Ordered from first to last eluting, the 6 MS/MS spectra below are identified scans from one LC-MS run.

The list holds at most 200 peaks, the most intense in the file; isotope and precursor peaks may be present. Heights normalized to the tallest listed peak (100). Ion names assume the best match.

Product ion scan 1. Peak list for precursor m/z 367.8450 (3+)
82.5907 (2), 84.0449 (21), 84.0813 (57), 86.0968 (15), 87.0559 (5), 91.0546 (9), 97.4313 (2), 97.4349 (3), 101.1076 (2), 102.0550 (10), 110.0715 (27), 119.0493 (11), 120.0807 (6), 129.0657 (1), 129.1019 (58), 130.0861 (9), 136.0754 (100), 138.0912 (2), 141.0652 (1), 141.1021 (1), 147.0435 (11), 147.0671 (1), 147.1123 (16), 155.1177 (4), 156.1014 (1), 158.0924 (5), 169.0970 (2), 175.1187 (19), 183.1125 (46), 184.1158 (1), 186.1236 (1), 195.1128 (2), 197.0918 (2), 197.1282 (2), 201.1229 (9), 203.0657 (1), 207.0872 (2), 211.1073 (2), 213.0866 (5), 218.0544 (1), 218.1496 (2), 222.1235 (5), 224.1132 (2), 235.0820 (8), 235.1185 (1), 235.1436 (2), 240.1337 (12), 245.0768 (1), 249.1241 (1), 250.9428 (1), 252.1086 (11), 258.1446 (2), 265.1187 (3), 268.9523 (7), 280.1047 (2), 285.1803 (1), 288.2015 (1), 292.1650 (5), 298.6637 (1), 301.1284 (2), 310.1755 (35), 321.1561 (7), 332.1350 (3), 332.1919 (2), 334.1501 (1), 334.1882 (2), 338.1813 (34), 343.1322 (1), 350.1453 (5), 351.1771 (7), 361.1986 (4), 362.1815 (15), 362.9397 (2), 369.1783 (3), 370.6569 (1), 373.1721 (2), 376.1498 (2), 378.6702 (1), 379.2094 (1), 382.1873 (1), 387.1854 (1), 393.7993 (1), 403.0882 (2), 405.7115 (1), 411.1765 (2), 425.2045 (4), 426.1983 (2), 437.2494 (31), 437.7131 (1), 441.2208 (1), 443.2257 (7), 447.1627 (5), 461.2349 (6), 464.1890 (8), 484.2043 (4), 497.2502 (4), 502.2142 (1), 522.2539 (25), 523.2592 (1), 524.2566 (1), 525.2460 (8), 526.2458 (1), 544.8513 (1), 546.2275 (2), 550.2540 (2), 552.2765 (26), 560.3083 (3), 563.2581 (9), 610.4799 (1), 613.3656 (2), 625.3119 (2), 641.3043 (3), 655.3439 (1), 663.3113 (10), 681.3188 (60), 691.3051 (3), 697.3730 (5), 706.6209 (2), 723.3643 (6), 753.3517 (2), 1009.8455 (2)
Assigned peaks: 175.12: y1+, 338.18: y2+, 437.25: y3+, 552.28: y4+, 681.32: y5+, 211.11: b3++, 550.25: b4+, 158.09: y1-NH3+, 321.16: y2-NH3+, 663.31: y5-H2O+, 265.12: a2+, 522.25: a4+, 369.18: int(EKE-H2O), 373.17: int(KED), 387.19: int(EKE), 502.21: int(EKED), 84.04: immonium E-H2O, 84.08: immonium K-NH3, 101.11: immonium K, 102.06: immonium E, 136.08: immonium Y, 523.26: a4+ M+1
Candidate peptides:
1) YEKEDVYR | 99%
Mods: none | Formula: C49H72N12O17 | Species: Schistosoma mansoni | Observed mass: 1100.513 Da
Likely interfering peptide: QIHYVENAK (3+, m/z 367.86): 147.11: y1+, 218.15: y2+, 332.19: y3+, 379.21: b3+, 461.23: y4+, 723.36: y6+

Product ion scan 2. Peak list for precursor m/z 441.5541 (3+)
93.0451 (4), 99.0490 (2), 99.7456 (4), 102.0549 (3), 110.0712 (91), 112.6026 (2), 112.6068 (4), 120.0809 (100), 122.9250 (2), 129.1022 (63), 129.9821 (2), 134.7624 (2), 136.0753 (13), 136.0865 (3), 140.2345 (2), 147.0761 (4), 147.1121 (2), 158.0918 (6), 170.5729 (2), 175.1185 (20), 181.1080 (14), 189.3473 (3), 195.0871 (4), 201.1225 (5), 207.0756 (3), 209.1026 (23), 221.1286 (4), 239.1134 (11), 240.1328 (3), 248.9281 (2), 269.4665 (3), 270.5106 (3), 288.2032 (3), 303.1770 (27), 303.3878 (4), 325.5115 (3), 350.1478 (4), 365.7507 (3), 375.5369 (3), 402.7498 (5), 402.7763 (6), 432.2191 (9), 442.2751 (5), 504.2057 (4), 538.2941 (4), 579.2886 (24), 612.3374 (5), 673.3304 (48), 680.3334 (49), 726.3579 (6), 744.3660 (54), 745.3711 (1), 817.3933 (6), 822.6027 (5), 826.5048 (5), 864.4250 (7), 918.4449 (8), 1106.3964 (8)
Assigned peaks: 175.12: y1+, 303.18: y2+, 432.22: y3+, 579.29: y4+, 680.33: y5+, 817.39: y6+, 918.44: y7+, 744.37: b6+, 158.09: y1-NH3+, 726.36: b6-H2O+, 239.11: int(TH), 102.05: immonium E, 110.07: immonium H, 120.08: immonium F, 745.37: b6+ M+1
Candidate peptides:
1) FKETHTFEQR | 98%
Mods: none | Formula: C59H87N17O18 | Species: Schistosoma mansoni | Observed mass: 1321.640 Da

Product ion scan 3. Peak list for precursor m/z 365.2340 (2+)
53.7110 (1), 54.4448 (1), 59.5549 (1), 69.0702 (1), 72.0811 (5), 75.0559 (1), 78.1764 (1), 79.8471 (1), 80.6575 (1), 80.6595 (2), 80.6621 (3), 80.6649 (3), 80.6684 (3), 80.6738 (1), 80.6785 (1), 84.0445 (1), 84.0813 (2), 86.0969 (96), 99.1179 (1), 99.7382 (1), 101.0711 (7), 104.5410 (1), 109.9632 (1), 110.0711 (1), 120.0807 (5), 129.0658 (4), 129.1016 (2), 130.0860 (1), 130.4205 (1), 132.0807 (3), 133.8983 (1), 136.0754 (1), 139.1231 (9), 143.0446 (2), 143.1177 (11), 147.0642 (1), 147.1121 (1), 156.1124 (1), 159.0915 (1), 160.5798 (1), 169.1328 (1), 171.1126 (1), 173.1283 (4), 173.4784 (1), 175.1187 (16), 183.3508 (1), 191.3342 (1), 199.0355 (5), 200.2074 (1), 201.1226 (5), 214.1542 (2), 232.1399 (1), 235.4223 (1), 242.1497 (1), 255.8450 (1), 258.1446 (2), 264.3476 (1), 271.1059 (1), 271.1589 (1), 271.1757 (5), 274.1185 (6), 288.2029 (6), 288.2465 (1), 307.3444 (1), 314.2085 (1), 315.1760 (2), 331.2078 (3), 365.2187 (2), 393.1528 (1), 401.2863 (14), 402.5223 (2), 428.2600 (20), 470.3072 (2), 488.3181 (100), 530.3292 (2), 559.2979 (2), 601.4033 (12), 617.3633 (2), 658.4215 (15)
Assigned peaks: 175.12: y1+, 288.20: y2+, 401.29: y3+, 488.32: y4+, 601.40: y5+, 658.42: y6+, 129.07: b2+, 242.15: b3+, 271.18: y2-NH3+, 470.31: y4-H2O+, 101.07: a2+, 214.15: a3+, 143.12: int(GI-CO), 171.11: int(GI), 173.13: int(IS-CO), 201.12: int(IS), 258.14: int(GIS), 314.21: int(ISL), 86.10: immonium L/I
Candidate peptides:
1) AGISLIR | 95%
Mods: none | Formula: C32H60N10O9 | Observed mass: 728.453 Da

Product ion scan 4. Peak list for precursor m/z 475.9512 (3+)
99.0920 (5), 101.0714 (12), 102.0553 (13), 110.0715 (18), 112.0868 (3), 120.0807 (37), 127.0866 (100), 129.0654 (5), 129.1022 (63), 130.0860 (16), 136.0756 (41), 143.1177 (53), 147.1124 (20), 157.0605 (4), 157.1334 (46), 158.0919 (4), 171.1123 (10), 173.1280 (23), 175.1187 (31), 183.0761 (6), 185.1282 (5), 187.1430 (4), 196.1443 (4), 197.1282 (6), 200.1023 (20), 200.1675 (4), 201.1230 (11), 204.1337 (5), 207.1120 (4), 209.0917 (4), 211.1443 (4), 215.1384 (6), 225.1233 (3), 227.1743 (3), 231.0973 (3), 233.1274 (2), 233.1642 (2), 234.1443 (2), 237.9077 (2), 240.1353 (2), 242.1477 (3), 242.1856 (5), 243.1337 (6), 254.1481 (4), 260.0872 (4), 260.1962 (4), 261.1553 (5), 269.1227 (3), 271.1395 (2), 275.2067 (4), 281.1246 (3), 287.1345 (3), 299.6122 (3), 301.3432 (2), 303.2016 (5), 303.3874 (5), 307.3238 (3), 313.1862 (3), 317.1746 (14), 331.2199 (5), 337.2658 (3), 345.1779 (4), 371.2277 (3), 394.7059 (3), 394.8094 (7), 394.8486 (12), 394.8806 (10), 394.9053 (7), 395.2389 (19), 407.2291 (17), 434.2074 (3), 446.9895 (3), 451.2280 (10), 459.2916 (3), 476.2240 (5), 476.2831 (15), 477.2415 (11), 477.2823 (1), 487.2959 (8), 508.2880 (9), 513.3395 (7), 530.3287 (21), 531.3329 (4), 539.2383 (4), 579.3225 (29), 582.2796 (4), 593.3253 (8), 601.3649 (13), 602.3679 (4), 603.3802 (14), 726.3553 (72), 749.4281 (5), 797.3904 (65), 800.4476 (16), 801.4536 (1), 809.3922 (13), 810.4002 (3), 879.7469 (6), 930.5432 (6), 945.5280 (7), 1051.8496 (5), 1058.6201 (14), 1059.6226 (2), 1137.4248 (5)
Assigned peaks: 147.11: y1+, 260.20: y2+, 459.29: y4+, 530.33: y5+, 601.36: y6+, 242.19: b2+, 129.10: y1-H2O+, 130.09: y1-NH3+, 371.23: y3-NH3+, 234.14: b4-NH3++, 101.07: immonium Q, 102.06: immonium E, 531.33: y5+ M+1, 602.37: y6+ M+1
Candidate peptides:
1) LKLENNLAAAQLK | 90%
Mods: none | Formula: C63H112N18O19 | Observed mass: 1424.832 Da

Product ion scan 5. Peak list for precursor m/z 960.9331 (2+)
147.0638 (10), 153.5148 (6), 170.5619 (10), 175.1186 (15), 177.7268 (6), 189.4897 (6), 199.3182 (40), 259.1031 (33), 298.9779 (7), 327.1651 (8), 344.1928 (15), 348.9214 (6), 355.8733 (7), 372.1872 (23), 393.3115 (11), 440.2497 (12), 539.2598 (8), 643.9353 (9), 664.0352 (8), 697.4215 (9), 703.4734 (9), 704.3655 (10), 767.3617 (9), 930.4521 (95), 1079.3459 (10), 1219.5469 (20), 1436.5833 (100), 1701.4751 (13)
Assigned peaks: 175.12: y1+, 930.45: y8+, 1219.55: y11+, 1436.58: y13+, 259.10: b3+, 372.19: b4+, 344.19: a4+
Candidate peptides:
1) GSNLIGC(+57.02)SSDPEEATLDR | 90%
Mods: carbamidomethylation on C7 | Formula: C76H125N23O33S | Species: Schistosoma mansoni | Observed mass: 1919.852 Da

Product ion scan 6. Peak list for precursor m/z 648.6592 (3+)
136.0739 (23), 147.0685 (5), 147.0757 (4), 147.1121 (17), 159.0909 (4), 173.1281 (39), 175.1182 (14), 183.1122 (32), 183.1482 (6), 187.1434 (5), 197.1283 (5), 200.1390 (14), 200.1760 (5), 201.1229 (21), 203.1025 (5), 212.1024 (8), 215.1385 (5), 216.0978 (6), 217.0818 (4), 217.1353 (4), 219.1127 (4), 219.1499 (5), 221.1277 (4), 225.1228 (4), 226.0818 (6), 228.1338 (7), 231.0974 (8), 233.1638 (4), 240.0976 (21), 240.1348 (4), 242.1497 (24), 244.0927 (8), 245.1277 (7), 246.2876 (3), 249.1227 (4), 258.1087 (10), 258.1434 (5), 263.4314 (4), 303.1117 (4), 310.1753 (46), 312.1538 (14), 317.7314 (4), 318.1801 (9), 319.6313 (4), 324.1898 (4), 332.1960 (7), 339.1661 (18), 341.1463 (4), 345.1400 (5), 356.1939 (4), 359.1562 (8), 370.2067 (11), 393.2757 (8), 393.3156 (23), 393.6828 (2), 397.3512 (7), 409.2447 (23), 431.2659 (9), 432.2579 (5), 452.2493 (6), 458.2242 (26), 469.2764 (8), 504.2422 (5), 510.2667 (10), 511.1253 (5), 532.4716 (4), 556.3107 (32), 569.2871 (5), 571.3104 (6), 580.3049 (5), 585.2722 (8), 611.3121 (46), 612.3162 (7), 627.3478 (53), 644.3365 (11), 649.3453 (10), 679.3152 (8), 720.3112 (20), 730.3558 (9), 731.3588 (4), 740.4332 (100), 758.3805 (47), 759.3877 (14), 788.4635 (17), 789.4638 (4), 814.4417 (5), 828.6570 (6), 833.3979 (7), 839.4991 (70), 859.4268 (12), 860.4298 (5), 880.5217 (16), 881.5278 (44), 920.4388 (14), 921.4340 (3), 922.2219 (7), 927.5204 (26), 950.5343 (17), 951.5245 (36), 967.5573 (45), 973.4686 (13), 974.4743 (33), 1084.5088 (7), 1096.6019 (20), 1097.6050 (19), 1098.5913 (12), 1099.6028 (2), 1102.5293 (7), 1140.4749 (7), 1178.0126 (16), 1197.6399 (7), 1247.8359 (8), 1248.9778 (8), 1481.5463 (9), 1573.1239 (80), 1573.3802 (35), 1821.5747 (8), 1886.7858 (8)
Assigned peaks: 175.12: y1+, 510.27: y4+, 611.31: y5+, 758.38: y6+, 859.43: y7+, 973.47: y8+, 242.15: b2+, 370.21: b3+, 469.28: b4+, 730.36: b6+, 1084.51: y9-NH3+, 225.12: b2-NH3+, 452.25: b4-NH3+, 612.32: y5+ M+1, 731.36: b6+ M+1, 759.39: y6+ M+1, 860.43: y7+ M+1
Candidate peptides:
1) LQQVM(+15.99)NIQNTFTSFTR | 90%
Mods: oxidation on M5 | Formula: C84H134N24O27S | Observed mass: 1942.956 Da

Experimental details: Organism of origin: Schistosoma mansoni. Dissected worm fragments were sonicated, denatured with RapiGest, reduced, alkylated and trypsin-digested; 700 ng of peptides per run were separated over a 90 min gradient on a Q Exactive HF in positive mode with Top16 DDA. Sample details: material: esophageal fragment of adult worm; time: adult, 45 days after mouse infection. Proteolysis: trypsin. Data acquired on Q Exactive HF.